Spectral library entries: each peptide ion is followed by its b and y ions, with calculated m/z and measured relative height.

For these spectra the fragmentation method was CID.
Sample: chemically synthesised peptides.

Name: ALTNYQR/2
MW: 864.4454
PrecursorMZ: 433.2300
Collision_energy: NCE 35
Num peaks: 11
175.119 8 y(1)
185.128 25 b(2)
286.176 8 b(3)
303.178 8 y(2)
341.169 33 y(5)^2
397.711 4 y(6)^2
466.241 8 y(3)
563.282 4 b(5)
580.284 17 y(4)
681.331 100 y(5)
691.341 8 b(6)

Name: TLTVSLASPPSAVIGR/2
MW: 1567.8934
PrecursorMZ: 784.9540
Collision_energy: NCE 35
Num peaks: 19
232.140 2 y(2)
345.224 3 y(3)
415.255 1 b(4)
444.293 2 y(4)
502.287 1 b(5)
615.371 5 b(6)
677.888 3 y(14)^2
686.408 8 b(7)
699.415 3 y(7)
773.440 14 b(8)
796.468 100 y(8)
883.500 65 y(9)
954.537 36 y(10)
1067.621 5 y(11)
1125.615 1 b(12)
1154.653 9 y(12)
1224.683 3 b(13)
1337.767 7 b(14)
1394.789 1 b(15)

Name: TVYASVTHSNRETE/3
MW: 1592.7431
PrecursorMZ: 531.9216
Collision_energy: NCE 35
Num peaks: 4
201.123 4 b(2)
580.271 2 y(10)^2
615.789 6 y(11)^2
697.321 100 y(12)^2

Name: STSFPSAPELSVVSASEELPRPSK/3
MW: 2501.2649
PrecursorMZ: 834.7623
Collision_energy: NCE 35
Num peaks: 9
423.187 3 b(4)
743.399 15 y(14)^2
912.989 22 y(17)^2
948.507 5 y(18)^2
992.023 12 y(19)^2
1040.550 100 y(20)^2
1042.553 2 y(9)
1114.084 10 y(21)^2
1157.600 19 y(22)^2

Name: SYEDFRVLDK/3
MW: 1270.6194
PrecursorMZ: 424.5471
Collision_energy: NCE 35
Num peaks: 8
251.103 10 b(2)
380.145 1 b(3)
389.235 40 y(6)^2
446.748 6 y(7)^2
495.172 8 b(4)
511.269 100 y(8)^2
563.264 2 b(9)^2
592.801 4 y(9)^2

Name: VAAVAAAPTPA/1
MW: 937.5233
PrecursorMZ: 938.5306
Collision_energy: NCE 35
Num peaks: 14
341.218 2 b(4)
385.208 13 y(4)
412.255 7 b(5)
456.245 15 y(5)
483.293 20 b(6)
527.282 6 y(6)
554.330 100 b(7)
598.320 7 y(7)
651.382 5 b(8)
697.388 4 y(8)
752.430 55 b(9)
768.425 2 y(9)
839.462 4 y(10)
849.483 4 b(10)

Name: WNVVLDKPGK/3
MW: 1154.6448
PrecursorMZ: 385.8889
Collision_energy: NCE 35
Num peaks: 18
147.113 4 y(1)
204.134 2 y(2)
215.145 20 y(4)^2
272.658 7 y(5)^2
301.187 46 y(3)
329.200 30 y(6)^2
378.734 31 y(7)^2
400.198 5 b(3)
428.240 72 b(7)^2
429.282 16 y(4)
476.766 25 b(8)^2
485.290 100 y(9)^2
499.266 5 b(4)
505.277 23 b(9)^2
544.309 39 y(5)
657.393 49 y(6)
727.377 2 b(6)
756.461 22 y(7)

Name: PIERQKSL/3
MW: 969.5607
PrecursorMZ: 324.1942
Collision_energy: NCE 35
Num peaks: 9
132.102 9 y(1)
211.144 12 b(2)
219.134 9 y(2)
312.677 24 b(5)^2
316.198 6 y(5)^2
376.724 73 b(6)^2
380.719 85 y(6)^2
420.240 33 b(7)^2
437.261 100 y(7)^2

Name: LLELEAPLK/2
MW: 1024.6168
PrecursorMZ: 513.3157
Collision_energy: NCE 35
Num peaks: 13
227.175 35 b(2)
260.197 10 y(2)
356.218 7 b(3)
357.250 5 y(3)
400.232 10 y(7)^2
428.287 2 y(4)
456.774 18 y(8)^2
469.302 5 b(4)
557.329 3 y(5)
670.413 19 y(6)
766.435 23 b(7)
799.456 100 y(7)
912.540 5 y(8)

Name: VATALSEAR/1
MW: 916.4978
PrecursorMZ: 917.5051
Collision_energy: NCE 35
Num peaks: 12
272.160 10 b(3)
343.198 26 b(4)
375.199 24 y(3)
456.282 69 b(5)
462.231 53 y(4)
543.314 32 b(6)
575.315 74 y(5)
646.352 88 y(6)
672.356 65 b(7)
743.393 50 b(8)
747.400 100 y(7)
818.437 26 y(8)

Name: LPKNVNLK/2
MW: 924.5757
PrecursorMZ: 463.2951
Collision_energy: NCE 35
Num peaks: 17
147.113 3 y(1)
211.144 5 b(2)
227.145 1 b(4)^2
260.197 3 y(2)
339.239 3 b(3)
358.227 56 y(6)^2
374.240 2 y(3)
390.242 1 b(7)^2
406.753 100 y(7)^2
453.282 6 b(4)
473.308 3 y(4)
552.350 3 b(5)
587.351 19 y(5)
666.393 4 b(6)
715.446 19 y(6)
779.477 9 b(7)
812.499 8 y(7)

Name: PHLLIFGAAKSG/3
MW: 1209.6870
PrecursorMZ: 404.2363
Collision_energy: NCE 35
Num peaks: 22
217.124 5 y(5)^2
245.635 27 y(6)^2
287.689 5 b(5)^2
291.166 3 y(3)
319.169 100 y(7)^2
348.203 3 b(3)
361.223 73 b(6)^2
362.203 32 y(4)
375.711 20 y(8)^2
389.734 19 b(7)^2
425.253 12 b(8)^2
432.253 2 y(9)^2
433.241 17 y(5)
460.771 4 b(9)^2
461.287 15 b(4)
490.262 69 y(6)
524.819 7 b(10)^2
568.335 4 b(11)^2
574.371 61 b(5)
637.330 10 y(7)
721.440 15 b(6)
778.461 4 b(7)

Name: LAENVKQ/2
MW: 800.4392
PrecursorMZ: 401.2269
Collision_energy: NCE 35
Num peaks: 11
147.076 20 y(1)
185.128 39 b(2)
275.171 17 y(2)
314.171 7 b(3)
374.240 11 y(3)
428.214 4 b(4)
488.283 22 y(4)
527.282 22 b(5)
617.325 100 y(5)
655.377 20 b(6)
688.362 22 y(6)